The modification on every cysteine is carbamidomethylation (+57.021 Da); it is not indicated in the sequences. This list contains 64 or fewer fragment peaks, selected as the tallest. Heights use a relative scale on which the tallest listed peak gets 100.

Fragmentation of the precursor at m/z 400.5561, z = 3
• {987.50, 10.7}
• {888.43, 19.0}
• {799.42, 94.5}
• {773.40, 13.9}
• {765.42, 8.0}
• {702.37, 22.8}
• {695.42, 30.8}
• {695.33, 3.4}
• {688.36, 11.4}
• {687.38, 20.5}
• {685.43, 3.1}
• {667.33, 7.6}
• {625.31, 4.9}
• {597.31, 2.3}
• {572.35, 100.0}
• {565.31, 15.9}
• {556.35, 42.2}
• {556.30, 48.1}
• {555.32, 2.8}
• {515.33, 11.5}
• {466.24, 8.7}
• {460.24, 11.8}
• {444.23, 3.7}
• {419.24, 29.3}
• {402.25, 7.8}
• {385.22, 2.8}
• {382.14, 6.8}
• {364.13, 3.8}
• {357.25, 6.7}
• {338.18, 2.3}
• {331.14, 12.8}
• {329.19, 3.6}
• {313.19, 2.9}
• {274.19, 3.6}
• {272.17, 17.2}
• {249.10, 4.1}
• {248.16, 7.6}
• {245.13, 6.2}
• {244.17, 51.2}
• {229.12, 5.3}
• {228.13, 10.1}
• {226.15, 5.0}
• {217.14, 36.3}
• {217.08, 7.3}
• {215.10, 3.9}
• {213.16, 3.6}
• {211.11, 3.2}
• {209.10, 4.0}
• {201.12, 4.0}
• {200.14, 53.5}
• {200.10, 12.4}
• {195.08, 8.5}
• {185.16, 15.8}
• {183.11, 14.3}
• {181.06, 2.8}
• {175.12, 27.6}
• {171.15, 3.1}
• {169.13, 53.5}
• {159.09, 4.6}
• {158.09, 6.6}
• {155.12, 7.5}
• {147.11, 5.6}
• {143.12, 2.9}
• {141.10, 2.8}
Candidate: LVVDAHVQYR (near certain, 99%)
Chemical formula: C54H86N16O15; Precursor error: +0.5 ppm; Share of listed intensity explained: 15%; Backbone bonds with an ion: 8 of 9; Protein: Pre-mRNA-splicing factor 8 homolog (prp-8, P34369); Residues: 548-557; Species: Caenorhabditis elegans; Neutral mass: 1198.646 Da
Peak identities: {"y1-17": 158.09, "y1": 175.12, "a2": 185.16, "b2": 213.16, "y2": 338.18, "y3": 466.24, "y4": 565.31, "y5": 702.37, "y6": 773.40, "y7": 888.43, "y8": 987.50}

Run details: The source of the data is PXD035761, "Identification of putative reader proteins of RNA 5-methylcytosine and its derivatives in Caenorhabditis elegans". Source species: Caenorhabditis elegans. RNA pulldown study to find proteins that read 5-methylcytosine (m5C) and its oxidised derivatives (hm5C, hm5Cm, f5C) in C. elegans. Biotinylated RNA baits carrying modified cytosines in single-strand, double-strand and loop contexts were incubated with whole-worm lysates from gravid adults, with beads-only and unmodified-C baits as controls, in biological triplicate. Experimental condition: material: whole worm lysate, RNA bait pulldown; time: gravid adult; medium: NGM plates with E. coli HB101. enzyme=trypsin. Spectra were acquired on Q Exactive. Where isotope peaks gave a fragment's charge, it was converted to its singly charged m/z.